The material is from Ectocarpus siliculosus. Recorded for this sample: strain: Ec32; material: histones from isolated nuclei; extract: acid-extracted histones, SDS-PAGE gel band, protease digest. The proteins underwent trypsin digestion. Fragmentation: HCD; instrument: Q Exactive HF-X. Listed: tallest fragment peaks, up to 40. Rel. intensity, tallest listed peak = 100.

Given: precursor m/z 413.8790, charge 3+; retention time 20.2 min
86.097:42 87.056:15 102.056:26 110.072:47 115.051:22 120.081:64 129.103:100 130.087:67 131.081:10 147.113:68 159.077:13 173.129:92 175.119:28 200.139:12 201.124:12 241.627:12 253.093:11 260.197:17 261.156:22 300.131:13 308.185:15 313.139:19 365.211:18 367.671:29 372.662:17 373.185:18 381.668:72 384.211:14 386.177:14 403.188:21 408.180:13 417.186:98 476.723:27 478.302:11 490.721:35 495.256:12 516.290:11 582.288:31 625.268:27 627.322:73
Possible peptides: {"TRDHDHAFLK": "99%"}
Mods: none | Chemical formula: C54H82N18O16 | Monoisotopic mass: 1238.6156 Da | Explained intensity: 58% | Backbone bonds with an ion: 6 of 9 | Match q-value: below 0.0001 | From protein: Uricase (Esi_0384_0022, D8LM50) | Neutral mass: 1238.615 Da
Fragment ions: {"86.097": "imm. L/I", "110.072": "imm. H", "120.081": "imm. F", "129.103": "y1-H2O", "130.087": "y1-NH3", "147.113": "y1", "253.093": "int(DH)", "260.197": "y2", "308.185": "y5++", "313.139": "b5++", "372.662": "b6-H2O++", "373.185": "b3", "381.668": "b6++", "408.180": "b7-H2O++", "417.186": "b7++", "478.302": "y4", "490.721": "b8++", "625.268": "b5"}